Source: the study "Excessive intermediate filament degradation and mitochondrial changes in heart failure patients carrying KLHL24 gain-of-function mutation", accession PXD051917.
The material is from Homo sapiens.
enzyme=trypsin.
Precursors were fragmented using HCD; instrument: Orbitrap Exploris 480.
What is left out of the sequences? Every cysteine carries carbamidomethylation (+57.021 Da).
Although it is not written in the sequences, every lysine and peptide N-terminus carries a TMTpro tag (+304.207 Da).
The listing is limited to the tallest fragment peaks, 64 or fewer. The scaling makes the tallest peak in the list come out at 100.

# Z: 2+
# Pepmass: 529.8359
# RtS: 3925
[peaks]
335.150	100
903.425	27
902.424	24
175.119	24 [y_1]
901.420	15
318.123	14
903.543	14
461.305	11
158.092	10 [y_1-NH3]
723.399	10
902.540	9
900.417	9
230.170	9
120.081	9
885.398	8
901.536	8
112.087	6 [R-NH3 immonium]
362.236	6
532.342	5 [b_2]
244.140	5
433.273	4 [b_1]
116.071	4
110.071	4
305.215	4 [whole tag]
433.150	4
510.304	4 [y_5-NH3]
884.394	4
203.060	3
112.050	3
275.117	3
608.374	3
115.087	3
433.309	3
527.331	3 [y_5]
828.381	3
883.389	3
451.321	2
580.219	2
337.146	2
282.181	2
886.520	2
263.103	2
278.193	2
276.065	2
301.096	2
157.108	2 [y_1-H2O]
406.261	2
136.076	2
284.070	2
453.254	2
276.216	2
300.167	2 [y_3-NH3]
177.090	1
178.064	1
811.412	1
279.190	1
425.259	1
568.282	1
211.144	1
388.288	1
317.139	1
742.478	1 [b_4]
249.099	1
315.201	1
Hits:
1. QVPLAAR | 90%
Calculated mass: 1057.6569 Da
Precursor error: +0.4 ppm
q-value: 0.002
From protein: Protein phosphatase 1F (PPM1F, P49593)
Residues: 143-149
Neutral mass: 1057.657 Da
Order not fixed by the main ion series: P3-L4